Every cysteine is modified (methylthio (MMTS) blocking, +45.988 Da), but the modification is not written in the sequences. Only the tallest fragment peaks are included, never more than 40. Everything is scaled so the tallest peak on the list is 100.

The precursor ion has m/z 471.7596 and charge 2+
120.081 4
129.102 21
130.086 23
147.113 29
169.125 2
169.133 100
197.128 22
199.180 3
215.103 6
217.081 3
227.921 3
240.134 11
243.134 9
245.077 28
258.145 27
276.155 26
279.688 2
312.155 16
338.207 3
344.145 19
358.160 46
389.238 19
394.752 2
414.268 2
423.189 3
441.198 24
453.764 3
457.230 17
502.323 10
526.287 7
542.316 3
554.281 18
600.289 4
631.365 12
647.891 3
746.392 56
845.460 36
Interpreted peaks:
* 147.11 = y1 +K
* 276.16 = y2 +E
* 389.24 = y3 +I
* 502.32 = y4 +L
* 631.37 = y5 +E
* 746.39 = y6 +D
* 845.46 = y7 +V
* 197.13 = b2 +PV
* 312.16 = b3 +D
* 441.20 = b4 +E
* 554.28 = b5 +L
* 129.10 = y1-H2O
* 130.09 = y1-NH3
* 258.15 = y2-H2O
* 423.19 = b4-H2O
* 169.13 = a2
* 526.29 = a5
* 215.10 = int. VD
* 217.08 = int. DE-CO
* 243.13 = int. EL
* 245.08 = int. DE
* 344.15 = int. VDE
* 358.16 = int. DEL
* 457.23 = int. VDEL
Assignment: PVDELIEK
Confidence: high
Alternative assignments: none
PTMs: none; Calculated monoisotopic mass: 941.5070 Da; Error: -2.5 ppm; Share of listed intensity explained: 93%; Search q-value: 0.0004; Measured neutral mass: 941.505 Da; Termini: one end was not made by the enzyme

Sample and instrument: Sampled organism(s): Marchantia polymorpha. The peptides come from proteins digested with trypsin. Spectra from Orbitrap Exploris 480, fragmentation method HCD.